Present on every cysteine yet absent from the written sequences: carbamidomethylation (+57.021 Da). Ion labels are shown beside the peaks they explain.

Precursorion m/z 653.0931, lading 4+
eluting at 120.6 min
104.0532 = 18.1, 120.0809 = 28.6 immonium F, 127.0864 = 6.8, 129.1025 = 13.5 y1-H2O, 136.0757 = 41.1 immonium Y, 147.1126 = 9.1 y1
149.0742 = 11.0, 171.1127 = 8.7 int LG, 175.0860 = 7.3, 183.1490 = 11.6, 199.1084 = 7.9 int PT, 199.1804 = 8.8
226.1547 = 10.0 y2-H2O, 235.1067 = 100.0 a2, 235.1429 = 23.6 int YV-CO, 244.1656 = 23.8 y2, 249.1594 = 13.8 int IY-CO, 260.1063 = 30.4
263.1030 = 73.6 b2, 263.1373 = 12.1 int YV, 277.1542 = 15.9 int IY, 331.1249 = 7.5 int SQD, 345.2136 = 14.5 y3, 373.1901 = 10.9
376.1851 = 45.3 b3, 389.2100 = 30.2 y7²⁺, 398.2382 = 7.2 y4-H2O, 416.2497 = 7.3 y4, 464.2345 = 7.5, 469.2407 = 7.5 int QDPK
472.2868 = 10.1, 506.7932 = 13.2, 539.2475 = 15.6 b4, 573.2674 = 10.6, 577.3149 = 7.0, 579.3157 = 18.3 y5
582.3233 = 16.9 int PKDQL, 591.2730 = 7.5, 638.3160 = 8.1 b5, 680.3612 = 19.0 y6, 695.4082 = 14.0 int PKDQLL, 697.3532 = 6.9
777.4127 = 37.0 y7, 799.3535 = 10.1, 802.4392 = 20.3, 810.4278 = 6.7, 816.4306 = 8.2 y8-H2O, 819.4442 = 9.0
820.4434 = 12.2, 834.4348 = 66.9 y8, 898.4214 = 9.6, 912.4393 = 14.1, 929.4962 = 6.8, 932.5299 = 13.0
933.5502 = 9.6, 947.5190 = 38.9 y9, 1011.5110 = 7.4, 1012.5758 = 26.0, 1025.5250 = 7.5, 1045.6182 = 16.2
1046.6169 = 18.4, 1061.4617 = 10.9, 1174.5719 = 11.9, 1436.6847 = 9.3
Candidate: DFIYVSQDPKDQLLLGPTYATPK
Conf.: 0.99
Precursor mass error: +0.3 ppm | Explained intensity: 66% | Bond coverage: 13 of 22 | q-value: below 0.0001 | Protein match: Trifunctional enzyme subunit beta, mitochondrial (Hadhb, Q99JY0) | Protein's organism: Mus musculus | Precursor neutral mass: 2608.343 Da

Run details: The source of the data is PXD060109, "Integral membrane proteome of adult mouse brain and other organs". Sample organism: Mus musculus. Recorded for this sample: genotype: wild type; material: heart; extract: integral membrane fraction (carbonate-extracted); time: adult. Proteolysis was carried out with trypsin.